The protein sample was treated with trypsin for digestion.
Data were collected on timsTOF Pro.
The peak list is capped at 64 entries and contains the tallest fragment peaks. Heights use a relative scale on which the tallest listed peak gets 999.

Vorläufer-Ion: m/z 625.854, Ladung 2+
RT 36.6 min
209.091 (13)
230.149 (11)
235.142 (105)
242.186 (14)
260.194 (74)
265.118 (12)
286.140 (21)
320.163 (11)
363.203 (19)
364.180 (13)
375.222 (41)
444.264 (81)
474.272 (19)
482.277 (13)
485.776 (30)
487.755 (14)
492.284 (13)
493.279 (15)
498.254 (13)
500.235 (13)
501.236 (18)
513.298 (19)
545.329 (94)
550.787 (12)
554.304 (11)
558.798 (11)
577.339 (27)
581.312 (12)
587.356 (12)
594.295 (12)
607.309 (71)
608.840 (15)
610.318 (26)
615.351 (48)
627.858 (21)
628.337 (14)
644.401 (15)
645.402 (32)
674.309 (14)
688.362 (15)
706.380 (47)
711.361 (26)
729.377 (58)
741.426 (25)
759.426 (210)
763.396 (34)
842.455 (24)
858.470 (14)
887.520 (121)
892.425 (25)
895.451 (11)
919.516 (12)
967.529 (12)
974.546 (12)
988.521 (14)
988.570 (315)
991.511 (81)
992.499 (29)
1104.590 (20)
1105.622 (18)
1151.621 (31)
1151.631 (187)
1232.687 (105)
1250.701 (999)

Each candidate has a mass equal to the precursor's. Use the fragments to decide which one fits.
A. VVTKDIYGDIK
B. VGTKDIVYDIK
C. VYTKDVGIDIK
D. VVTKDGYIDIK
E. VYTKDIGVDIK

Option C: VYTKDVGIDIK. Matched b and y fragment ions: 5 for A, 5 for B, 16 for C, 6 for D and 13 for E.

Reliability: 99%
Ions assigned:
- y2+, 260.194
- y3+, 375.222
- y5+, 545.329
- y6+, 644.401
- y7+, 759.426
- y8+, 887.520
- y8++, 444.264
- y9+, 988.570
- y10+, 1151.631
- b3+, 364.180
- b4+, 492.284
- b5+, 607.309
- b6+, 706.380
- b7+, 763.396
- b9+, 991.511
- b10+, 1104.590
- y2-H2O+, 242.186
- y7-H2O+, 741.426
- y9-H2O++, 485.776
- b4-H2O+, 474.272
- b6-H2O+, 688.362
- b8-H2O+, 858.470
- a2+, 235.142
- prec+, 1250.701
- TK internal, 230.149
- YT internal, 265.118
- GID internal, 286.140